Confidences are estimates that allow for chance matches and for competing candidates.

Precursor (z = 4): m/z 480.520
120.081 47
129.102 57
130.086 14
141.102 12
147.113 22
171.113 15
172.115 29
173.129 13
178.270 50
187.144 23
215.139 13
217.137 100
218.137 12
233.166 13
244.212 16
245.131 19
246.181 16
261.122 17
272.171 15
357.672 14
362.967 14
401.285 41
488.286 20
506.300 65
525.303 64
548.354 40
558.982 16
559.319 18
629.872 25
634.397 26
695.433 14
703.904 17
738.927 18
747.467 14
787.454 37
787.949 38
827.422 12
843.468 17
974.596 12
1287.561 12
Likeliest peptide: MLTPAFHFNILKPYVK
Match probability: 99%
Calculated monoisotopic mass: 1918.0539 Da
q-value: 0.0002
Precursor neutral mass: 1918.051 Da
Peak identities:
imm F 120.08
y1-H2O 129.10
y1-NH3 130.09
y1 147.11
int. LT-CO 187.14
int. LT 215.14
a2 217.14
b2 245.13
y2 246.18
int. PY 261.12
y4-H2O 488.29
y4 506.30
y13³⁺ 525.30
y14³⁺ 558.98
y14³⁺ iso1 559.32
y10²⁺ 629.87
y5 634.40
y12²⁺ 738.93
y6 747.47
y13²⁺ 787.45
y13²⁺ iso1 787.95
y8 974.60

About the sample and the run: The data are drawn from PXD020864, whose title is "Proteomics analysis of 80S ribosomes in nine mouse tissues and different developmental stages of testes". organism=Mus musculus. The sample: material: liver; time: adult; extract: 80S ribosome (monosome) proteins. Digestion was done with trypsin. Acquisition details: instrument Orbitrap Fusion Lumos, fragmentation HCD.